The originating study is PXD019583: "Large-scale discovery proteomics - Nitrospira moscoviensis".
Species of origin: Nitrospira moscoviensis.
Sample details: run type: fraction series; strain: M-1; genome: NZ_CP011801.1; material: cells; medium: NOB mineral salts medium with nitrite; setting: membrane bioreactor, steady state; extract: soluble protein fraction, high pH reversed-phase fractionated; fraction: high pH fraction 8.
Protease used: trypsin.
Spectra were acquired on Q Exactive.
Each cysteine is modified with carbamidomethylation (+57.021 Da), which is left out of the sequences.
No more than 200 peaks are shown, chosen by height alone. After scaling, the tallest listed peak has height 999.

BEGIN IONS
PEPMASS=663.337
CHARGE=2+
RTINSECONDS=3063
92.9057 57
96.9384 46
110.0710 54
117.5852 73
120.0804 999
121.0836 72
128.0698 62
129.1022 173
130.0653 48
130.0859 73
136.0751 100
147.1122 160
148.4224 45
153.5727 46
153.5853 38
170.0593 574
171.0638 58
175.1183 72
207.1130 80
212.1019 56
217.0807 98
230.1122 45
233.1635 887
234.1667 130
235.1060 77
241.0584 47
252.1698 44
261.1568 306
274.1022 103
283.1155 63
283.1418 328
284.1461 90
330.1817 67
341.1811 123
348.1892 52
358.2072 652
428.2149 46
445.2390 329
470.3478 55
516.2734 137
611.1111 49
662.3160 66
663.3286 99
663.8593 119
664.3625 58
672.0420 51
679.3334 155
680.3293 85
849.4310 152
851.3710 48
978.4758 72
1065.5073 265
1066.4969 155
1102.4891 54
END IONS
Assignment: LFSEGLYASPNK 99%
Modified residues: none; Elemental formula: C61H92N14O19; Share of listed intensity explained: 67%; Bonds covered: 9 of 11; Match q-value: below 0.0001; Source protein: Uncharacterized protein (NITMOv2_1725, A0A0K2GB22)
Identified fragments:
immonium F: 120.0804
immonium F isotope: 121.0836
y1-H2O: 129.1022
y1-NH3: 130.0859
immonium Y: 136.0751
y1: 147.1122
int. FS-CO: 207.1130
int. PN: 212.1019
int. SE: 217.0807
a2: 233.1635
a2 isotope: 234.1667
int. FS: 235.1060
b2: 261.1568
int. SEG: 274.1022
b3-H2O: 330.1817
y3-NH3: 341.1811
b3: 348.1892
y3: 358.2072
y4-NH3: 428.2149
y4: 445.2390
y5: 516.2734
y6: 679.3334
y8: 849.4310
y9: 978.4758
b10: 1065.5073